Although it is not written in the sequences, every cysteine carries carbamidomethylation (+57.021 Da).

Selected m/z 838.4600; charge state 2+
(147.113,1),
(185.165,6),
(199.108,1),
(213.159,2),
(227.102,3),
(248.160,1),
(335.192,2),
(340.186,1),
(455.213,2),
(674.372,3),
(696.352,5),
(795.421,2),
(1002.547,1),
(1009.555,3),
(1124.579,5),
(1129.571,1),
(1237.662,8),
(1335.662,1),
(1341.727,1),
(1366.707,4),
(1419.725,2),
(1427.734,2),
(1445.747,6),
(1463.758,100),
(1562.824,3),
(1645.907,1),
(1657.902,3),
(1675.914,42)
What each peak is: -
Candidate: no reliable match

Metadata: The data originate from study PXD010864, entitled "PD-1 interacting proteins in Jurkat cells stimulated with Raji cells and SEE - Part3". Taxon: Homo sapiens. The sample: strain: Jurkat T cells with Raji B cells; material: cell lysate; extract: Strep-Tactin affinity purification of PD-1 complexes. Digestion was done with trypsin. Measurements were performed with Orbitrap Fusion Lumos as the instrument. Multiply charged fragments may be listed at their singly charged m/z, since the data were charge-deconvoluted.